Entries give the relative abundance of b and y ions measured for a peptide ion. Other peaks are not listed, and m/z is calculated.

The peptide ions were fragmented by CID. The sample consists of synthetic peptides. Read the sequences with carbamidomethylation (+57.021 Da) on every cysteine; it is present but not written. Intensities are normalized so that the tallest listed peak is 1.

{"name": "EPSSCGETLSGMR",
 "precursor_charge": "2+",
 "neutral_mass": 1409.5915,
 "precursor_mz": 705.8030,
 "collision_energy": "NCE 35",
 "mass": [227.10, 306.16, 314.13, 363.18, 397.20, 401.17, 450.21, 505.72, 549.24, 561.20, 563.30, 618.22, 641.28, 664.34, 747.26, 793.39, 848.31, 850.41, 961.39, 1010.44, 1048.43, 1097.47, 1105.45, 1184.50, 1236.49, 1281.56],
 "rel": [0.01, 0.06, 0.01, 0.39, 0.01, 0.01, 1.00, 0.08, 0.17, 0.01, 0.34, 0.01, 0.09, 0.75, 0.01, 0.13, 0.01, 0.79, 0.02, 0.24, 0.01, 0.05, 0.01, 0.03, 0.01, 0.01],
 "assignment": ["b2", "y2", "b3", "y3", "y7^2+", "b4", "y4", "y9^2+", "y10^2+", "b5", "y5", "b6", "y12^2+", "y6", "b7", "y7", "b8", "y8", "b9", "y9", "b10", "y10", "b11", "y11", "b12", "y12"]}

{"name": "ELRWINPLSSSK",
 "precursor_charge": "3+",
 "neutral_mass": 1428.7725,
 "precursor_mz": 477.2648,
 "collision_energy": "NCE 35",
 "mass": [161.09, 200.12, 234.14, 243.13, 261.15, 293.16, 309.68, 321.18, 349.70, 366.70, 399.24, 406.72, 408.21, 423.24, 455.25, 511.79, 521.29, 555.31, 585.31, 594.33, 598.82, 618.35, 642.34, 650.87, 698.40, 732.39, 812.44, 845.47, 909.49],
 "rel": [0.01, 0.01, 0.01, 0.02, 0.01, 0.01, 0.85, 0.05, 0.05, 0.30, 0.02, 0.20, 0.36, 0.04, 0.11, 0.07, 0.07, 0.04, 0.03, 0.06, 0.01, 1.00, 0.01, 0.03, 0.03, 0.19, 0.06, 0.01, 0.01],
 "assignment": ["y3^2+", "b3^2+", "y2", "b2", "y5^2+", "b4^2+", "y6^2+", "y3", "b5^2+", "y7^2+", "b3", "b6^2+", "y4", "y8^2+", "b7^2+", "b8^2+", "y5", "b9^2+", "b4", "y10^2+", "b10^2+", "y6", "b11^2+", "y11^2+", "b5", "y7", "b6", "y8", "b7"]}

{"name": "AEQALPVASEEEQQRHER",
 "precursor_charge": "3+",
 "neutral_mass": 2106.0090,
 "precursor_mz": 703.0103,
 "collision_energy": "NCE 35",
 "mass": [201.09, 299.16, 304.16, 329.15, 363.19, 400.18, 427.22, 441.22, 513.27, 597.32, 610.32, 620.79, 709.39, 749.36, 780.43, 797.88, 833.91, 853.44, 854.42, 867.46, 889.94, 902.43, 966.96, 982.48, 996.50, 1018.49, 1111.52, 1125.54, 1240.57, 1510.70],
 "rel": [0.01, 0.01, 0.01, 0.03, 0.01, 0.04, 0.01, 0.01, 0.15, 0.01, 0.01, 0.01, 0.01, 0.01, 0.01, 1.00, 0.01, 0.01, 0.18, 0.01, 0.28, 0.01, 0.01, 0.01, 0.01, 0.01, 0.01, 0.01, 0.01, 0.01],
 "assignment": ["b2", "y4^2+", "y2", "b3", "y5^2+", "b4", "y6^2+", "y3", "b5", "y4", "b6", "y9^2+", "b7", "y12^2+", "b8", "y13^2+", "b15^2+", "y6", "y14^2+", "b9", "y15^2+", "b16^2+", "b17^2+", "y7", "b10", "y17^2+", "y8", "b11", "y9", "b14"]}

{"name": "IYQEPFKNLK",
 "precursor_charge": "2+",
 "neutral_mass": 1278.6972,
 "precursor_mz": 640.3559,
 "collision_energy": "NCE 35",
 "mass": [260.20, 277.15, 325.21, 374.24, 405.21, 438.25, 502.28, 502.33, 510.76, 534.26, 567.30, 583.81, 631.31, 649.40, 746.46, 778.38, 875.50, 906.47, 1003.56, 1020.51, 1133.60, 1166.62],
 "rel": [0.04, 0.11, 0.01, 0.09, 0.14, 0.01, 0.34, 0.34, 0.04, 0.16, 0.02, 0.75, 0.17, 0.02, 1.00, 0.02, 0.31, 0.04, 0.26, 0.08, 0.20, 0.02],
 "assignment": ["y2", "b2", "y5^2+", "y3", "b3", "y7^2+", "y8^2+", "y4", "b8^2+", "b4", "b9^2+", "y9^2+", "b5", "y5", "y6", "b6", "y7", "b7", "y8", "b8", "b9", "y9"]}

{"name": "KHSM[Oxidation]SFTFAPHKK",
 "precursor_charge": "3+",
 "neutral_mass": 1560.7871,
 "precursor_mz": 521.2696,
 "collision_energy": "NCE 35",
 "mass": [147.11, 177.10, 250.62, 255.16, 266.16, 275.21, 290.68, 294.13, 364.22, 367.67, 412.27, 414.74, 418.19, 488.27, 491.73, 500.23, 509.32, 527.24, 575.77, 580.36, 587.26, 605.31, 644.30, 648.82, 708.35, 717.35, 727.42, 734.33, 828.47, 835.38, 975.54, 982.45, 1053.48, 1062.57, 1150.54, 1209.61, 1287.59, 1296.64],
 "rel": [0.01, 0.01, 0.01, 0.03, 0.02, 0.03, 0.01, 0.01, 0.04, 0.03, 0.02, 0.04, 0.07, 0.04, 0.16, 0.26, 0.37, 0.01, 0.01, 0.08, 0.01, 0.01, 0.11, 0.14, 0.29, 1.00, 0.10, 0.02, 0.05, 0.02, 0.01, 0.01, 0.01, 0.01, 0.01, 0.01, 0.01, 0.01],
 "assignment": ["y1", "b3^2+", "b4^2+", "y4^2+", "b2", "y2", "y5^2+", "b5^2+", "y6^2+", "b6^2+", "y3", "y7^2+", "b7^2+", "y8^2+", "b8^2+", "b4", "y4", "b9^2+", "b10^2+", "y5", "b5", "y10^2+", "b11^2+", "y11^2+", "b12^2+", "y12^2+", "y6", "b6", "y7", "b7", "y8", "b8", "b9", "y9", "b10", "y10", "b11", "y11"]}

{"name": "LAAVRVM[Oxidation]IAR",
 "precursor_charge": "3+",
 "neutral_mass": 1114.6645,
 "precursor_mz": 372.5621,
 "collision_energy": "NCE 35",
 "mass": [175.12, 180.12, 185.13, 246.16, 253.64, 256.17, 256.17, 303.18, 305.71, 355.23, 359.24, 379.22, 381.23, 430.76, 466.28, 501.80, 511.34, 605.34, 610.40, 757.44],
 "rel": [0.01, 0.01, 0.21, 0.01, 0.01, 0.03, 0.03, 0.01, 0.01, 0.01, 0.01, 0.01, 0.02, 0.12, 1.00, 0.45, 0.01, 0.01, 0.01, 0.01],
 "assignment": ["y1", "y3^2+", "b2", "y2", "y4^2+", "b3", "b5^2+", "y5^2+", "b6^2+", "b4", "y3", "b7^2+", "y6^2+", "y7^2+", "y8^2+", "y9^2+", "b5", "y5", "b6", "b7"]}